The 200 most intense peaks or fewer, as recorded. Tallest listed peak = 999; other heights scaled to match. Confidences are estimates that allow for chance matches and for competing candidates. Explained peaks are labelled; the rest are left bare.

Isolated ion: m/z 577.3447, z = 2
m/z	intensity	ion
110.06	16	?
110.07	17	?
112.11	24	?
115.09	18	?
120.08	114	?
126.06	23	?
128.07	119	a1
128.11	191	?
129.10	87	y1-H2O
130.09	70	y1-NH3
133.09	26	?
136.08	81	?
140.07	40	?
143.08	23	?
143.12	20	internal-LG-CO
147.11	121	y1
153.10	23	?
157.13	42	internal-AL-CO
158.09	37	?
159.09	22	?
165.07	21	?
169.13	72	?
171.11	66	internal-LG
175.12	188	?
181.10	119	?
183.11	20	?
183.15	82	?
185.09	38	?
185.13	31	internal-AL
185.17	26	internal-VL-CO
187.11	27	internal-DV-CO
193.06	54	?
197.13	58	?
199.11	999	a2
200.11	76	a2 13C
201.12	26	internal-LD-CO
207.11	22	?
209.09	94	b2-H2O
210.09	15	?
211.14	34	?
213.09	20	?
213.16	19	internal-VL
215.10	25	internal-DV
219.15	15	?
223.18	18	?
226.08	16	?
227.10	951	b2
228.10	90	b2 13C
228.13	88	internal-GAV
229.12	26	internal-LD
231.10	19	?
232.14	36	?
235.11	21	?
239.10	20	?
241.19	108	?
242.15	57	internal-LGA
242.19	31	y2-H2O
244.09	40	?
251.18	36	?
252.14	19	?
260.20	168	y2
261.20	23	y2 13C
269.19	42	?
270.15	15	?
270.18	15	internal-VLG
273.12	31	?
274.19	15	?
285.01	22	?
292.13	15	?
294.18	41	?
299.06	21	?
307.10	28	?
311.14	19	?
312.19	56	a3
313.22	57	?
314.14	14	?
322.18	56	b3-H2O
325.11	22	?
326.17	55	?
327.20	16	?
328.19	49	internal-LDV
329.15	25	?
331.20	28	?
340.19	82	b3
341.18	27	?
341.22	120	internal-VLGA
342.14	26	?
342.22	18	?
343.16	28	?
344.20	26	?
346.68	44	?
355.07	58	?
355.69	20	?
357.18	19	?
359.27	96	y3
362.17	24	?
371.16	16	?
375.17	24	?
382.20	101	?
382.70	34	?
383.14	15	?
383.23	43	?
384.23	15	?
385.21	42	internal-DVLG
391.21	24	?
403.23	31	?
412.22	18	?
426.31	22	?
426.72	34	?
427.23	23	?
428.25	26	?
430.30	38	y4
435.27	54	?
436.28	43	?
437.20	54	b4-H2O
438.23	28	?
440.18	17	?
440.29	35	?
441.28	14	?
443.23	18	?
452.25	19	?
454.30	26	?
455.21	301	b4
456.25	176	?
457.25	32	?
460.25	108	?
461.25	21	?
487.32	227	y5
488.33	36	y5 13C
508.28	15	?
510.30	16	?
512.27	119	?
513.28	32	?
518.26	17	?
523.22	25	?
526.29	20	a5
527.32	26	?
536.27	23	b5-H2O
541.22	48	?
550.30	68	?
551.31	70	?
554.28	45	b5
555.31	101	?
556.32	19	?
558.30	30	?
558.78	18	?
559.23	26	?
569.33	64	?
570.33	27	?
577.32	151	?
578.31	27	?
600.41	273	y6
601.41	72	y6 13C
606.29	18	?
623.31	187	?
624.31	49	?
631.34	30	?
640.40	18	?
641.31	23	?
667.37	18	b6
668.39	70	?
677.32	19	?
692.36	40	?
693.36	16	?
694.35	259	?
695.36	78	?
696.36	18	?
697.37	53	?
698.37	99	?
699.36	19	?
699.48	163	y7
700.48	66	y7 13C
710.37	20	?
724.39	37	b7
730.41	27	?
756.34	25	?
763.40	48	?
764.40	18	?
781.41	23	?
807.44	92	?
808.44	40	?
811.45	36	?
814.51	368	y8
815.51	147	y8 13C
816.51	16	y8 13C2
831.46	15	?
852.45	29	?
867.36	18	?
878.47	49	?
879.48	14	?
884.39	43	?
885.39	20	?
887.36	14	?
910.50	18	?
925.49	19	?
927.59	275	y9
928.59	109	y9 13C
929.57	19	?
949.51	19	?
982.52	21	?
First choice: (+26)-EALDVLGAVLK
Reliability: 0.85
Modifications: an acetaldehyde adduct on the N-terminus
Explained intensity: 50%
Cleavages seen: 9 of 10
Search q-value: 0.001
Protein: Small ribosomal subunit protein mS27 (MRPS27, Q92552)
Organism: Homo sapiens
Neutral mass: 1152.675 Da
Order not shown by the fragments: E1-A2

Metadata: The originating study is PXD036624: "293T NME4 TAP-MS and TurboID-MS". This one is from Homo sapiens. The protein sample was treated with trypsin for digestion. How were the spectra acquired? On Q Exactive HF, using HCD.